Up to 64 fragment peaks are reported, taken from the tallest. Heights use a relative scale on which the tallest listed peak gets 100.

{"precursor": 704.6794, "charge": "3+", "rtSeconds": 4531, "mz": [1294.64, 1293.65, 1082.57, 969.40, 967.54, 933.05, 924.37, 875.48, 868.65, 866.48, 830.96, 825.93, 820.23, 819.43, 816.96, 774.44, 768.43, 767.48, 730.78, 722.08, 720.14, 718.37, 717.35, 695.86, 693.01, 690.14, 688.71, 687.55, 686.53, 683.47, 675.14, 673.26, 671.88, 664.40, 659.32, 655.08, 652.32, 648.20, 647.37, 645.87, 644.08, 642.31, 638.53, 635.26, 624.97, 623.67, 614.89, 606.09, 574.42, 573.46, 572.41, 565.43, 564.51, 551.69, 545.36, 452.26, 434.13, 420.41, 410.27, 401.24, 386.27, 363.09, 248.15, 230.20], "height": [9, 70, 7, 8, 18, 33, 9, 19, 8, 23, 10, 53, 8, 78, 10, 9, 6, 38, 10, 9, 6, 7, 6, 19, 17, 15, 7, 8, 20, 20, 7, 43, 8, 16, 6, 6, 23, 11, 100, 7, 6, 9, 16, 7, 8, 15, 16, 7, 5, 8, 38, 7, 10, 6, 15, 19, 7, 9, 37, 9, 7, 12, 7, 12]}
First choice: SC(cam)DVK(tmt)PNDTVDSLYNR (near certain, 99%)
Mods: carbamidomethylation on C2 and a TMT 6/10/11-plex tag on K5
Elemental formula: C85[13C]4H143N24[15N]O32S
Calculated mass: 2111.0156 Da
Error: +0.4 ppm
Matched intensity: 69%
Cleavages seen: 12 of 15
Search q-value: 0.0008
Protein's organism: Mus musculus
Observed mass: 2111.016 Da
Peak labels:
647.37 → y11^2+
819.43 → b5
1293.65 → y11
825.93 → y12^2+
673.26 → b10^2+
767.48 → y6
410.27 → b5^2+
933.05 → y14^2+
866.48 → y7
652.32 → y5
875.48 → y13^2+
452.26 → y3
967.54 → y8
638.53 → y11-18^2+
664.40 → b10-18^2+
614.89 → b9-18^2+
623.67 → b9^2+
363.09 → b3
730.78 → b11^2+
830.96 → b13^2+
816.96 → y12-18^2+
564.51 → b8-18^2+
774.44 → b12^2+
1294.64 → y11 isotope
722.08 → b11-18^2+
969.40 → b15^2+
820.23 → b5 isotope
248.15 → b2
635.26 → y5-17
1082.57 → y9
768.43 → y6 isotope

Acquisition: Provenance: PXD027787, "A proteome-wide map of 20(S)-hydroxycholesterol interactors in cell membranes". The sample was prepared from Mus musculus. Recorded for this sample: strain: NIH3T3; material: cell lysate; extract: biotinylated 20(S)-hydroxycholesterol probe pulldown; method: TMT6plex labelling, real-time search. Digestion: trypsin. The technique used to fragment the peptides was CID. The fragment scans are low resolution (about ±0.5 m/z).